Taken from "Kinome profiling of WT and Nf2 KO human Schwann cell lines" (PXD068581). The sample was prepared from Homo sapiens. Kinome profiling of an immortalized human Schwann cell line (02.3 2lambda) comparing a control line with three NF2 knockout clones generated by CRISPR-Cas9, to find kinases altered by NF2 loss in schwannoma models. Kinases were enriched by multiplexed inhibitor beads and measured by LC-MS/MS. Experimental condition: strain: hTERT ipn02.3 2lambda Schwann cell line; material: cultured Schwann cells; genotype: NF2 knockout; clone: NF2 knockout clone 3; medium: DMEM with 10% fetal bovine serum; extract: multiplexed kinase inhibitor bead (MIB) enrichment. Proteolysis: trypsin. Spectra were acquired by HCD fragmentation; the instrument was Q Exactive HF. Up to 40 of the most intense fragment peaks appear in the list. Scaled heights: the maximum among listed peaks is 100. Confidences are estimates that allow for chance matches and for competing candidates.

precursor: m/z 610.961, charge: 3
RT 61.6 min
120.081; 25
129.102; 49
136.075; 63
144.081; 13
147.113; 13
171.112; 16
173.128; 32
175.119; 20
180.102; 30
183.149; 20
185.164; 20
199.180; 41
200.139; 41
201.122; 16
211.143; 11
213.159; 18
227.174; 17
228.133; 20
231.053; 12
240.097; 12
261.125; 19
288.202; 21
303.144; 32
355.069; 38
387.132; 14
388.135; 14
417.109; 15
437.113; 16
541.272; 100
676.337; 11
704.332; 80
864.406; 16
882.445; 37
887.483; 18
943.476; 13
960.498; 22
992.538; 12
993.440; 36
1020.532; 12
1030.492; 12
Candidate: ARPTDYPTQEQQLHF
Reliability: 75%
Not ruled out: none in contention
Observed mass: 1829.861 Da
Peak labels: 541.27 [b5], 704.33 [b6], 136.08 [immonium Y], 303.14 [y2], 120.08 [immonium F], 1030.49 [b9], 676.34 [a6]